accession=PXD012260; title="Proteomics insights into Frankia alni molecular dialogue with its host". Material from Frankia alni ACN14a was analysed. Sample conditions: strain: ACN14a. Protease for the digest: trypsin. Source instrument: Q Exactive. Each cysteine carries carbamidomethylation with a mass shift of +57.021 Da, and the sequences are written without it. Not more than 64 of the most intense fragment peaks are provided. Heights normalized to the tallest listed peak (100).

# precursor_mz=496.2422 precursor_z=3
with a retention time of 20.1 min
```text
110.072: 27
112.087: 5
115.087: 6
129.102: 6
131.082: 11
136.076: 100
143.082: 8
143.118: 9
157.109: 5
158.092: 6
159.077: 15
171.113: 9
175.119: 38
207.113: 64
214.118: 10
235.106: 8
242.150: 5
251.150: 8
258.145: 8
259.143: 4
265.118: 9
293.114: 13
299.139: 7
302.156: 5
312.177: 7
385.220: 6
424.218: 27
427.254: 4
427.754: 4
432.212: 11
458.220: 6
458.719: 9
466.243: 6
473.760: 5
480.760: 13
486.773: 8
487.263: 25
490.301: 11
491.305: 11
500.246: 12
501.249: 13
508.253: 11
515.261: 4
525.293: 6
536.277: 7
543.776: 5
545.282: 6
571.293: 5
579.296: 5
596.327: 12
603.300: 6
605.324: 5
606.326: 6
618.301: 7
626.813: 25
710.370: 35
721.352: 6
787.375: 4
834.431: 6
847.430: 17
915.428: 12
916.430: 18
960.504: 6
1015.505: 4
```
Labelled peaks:
- y1+, 175.12
- y2+, 312.18
- y4+, 525.29
- y5+, 596.33
- y6+, 710.37
- y7+, 847.43
- y7++, 424.22
- y8+, 960.50
- y8++, 480.76
- y9++, 545.28
- y10++, 626.81
- b2+, 235.11
- y1-H2O+, 157.11
- y1-NH3+, 158.09
- y5-NH3+, 579.30
- y9-H2O++, 536.28
- y10-NH3++, 618.30
- a2+, 207.11
- int NV, 214.12
- int LH, 251.15
- int YE-CO, 265.12
- int YE, 293.11
- imm(H), 110.07
- imm(R-NH3), 112.09
- imm(Y), 136.08
Sequences that fit: {"AYYELHNANVHR": 0.99}
Elemental formula: C66H95N21O19; Calculated monoisotopic mass: 1485.7113 Da; Share of listed intensity explained: 59%; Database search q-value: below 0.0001; Organism: Frankia alni; Measured neutral mass: 1485.705 Da